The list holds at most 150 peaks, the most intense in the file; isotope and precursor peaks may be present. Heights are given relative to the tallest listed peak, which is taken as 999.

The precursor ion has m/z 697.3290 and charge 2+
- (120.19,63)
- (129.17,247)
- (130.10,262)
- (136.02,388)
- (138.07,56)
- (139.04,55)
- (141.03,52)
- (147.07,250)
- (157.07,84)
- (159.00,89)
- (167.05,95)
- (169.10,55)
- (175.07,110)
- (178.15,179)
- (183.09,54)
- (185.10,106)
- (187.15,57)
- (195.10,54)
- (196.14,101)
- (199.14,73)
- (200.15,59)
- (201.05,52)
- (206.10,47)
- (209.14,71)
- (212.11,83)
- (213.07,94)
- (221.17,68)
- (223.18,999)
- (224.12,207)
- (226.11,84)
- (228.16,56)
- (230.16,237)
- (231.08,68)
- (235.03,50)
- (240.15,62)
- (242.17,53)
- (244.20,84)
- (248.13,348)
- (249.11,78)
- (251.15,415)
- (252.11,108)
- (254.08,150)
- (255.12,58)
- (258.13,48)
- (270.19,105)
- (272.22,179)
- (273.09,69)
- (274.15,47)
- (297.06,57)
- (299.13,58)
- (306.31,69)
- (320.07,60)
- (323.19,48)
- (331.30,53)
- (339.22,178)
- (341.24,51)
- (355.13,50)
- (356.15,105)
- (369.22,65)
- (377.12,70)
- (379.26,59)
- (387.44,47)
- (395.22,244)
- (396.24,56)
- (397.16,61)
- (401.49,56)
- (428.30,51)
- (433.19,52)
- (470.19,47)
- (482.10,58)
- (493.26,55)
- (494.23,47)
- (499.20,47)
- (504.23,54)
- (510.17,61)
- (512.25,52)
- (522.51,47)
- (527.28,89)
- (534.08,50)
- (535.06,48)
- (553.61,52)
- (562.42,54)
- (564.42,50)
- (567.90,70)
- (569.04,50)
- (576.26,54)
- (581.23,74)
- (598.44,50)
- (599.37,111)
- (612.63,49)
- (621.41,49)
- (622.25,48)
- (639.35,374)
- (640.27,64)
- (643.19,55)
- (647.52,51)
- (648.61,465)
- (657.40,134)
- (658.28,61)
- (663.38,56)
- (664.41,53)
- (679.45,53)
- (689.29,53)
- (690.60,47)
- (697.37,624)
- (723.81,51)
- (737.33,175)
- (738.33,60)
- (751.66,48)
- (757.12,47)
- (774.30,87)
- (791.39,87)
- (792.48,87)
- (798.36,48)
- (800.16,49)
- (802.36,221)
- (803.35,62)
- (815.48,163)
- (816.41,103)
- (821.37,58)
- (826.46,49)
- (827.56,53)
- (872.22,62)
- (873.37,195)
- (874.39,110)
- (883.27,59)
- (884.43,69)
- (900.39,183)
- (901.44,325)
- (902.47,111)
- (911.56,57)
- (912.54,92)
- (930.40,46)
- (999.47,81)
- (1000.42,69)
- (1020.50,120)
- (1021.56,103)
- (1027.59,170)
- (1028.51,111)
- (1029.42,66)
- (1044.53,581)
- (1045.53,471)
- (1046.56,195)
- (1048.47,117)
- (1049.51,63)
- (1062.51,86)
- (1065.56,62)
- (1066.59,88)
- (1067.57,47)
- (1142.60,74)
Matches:
1. RLS(+79.97)GNEYVFTK (very strong, 99%)
Mods: phosphorylation on S3; Formula: C59H93N16O21P; Monoisotopic mass: 1392.6439 Da; Backbone bonds with an ion: 5 of 10; Protein match: High affinity cAMP-specific and IBMX-insensitive 3',5'-cyclic phosphodiesterase 8B (Pde8b, E9Q4S1); Residues: 495-505; Taxon: Mus musculus; Order taken from the database: R1-L2, S3-E6, Y7-V8
Peak labels: 147.07 y1+, 248.13 y2+, 395.22 y3+, 657.40 y5+, 270.19 b2+, 737.33 b6+, 999.47 b8+, 130.10 y1-NH3+, 230.16 y2-H2O+, 339.22 b3-H3PO4+, 396.24 b4-H3PO4+, 510.17 b5-H3PO4+, 639.35 b6-H3PO4+, 802.36 b7-H3PO4+, 901.44 b8-H3PO4+, 1048.47 b9-H3PO4+, 242.17 a2+, 129.17 a1+ or y1-H2O+, 900.39 y7+ or b7+, 648.61 p-H3PO4++, 136.02 imm Y, 658.28 y5+ iso1, 738.33 b6+ iso1, 803.35 b7-H3PO4+ iso1, 902.47 b8-H3PO4+ iso1, 1049.51 b9-H3PO4+ iso1

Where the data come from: Taxonomy: Mus musculus. Which instrument? Orbitrap Fusion Lumos. Fragment m/z values are accurate only to about 0.5.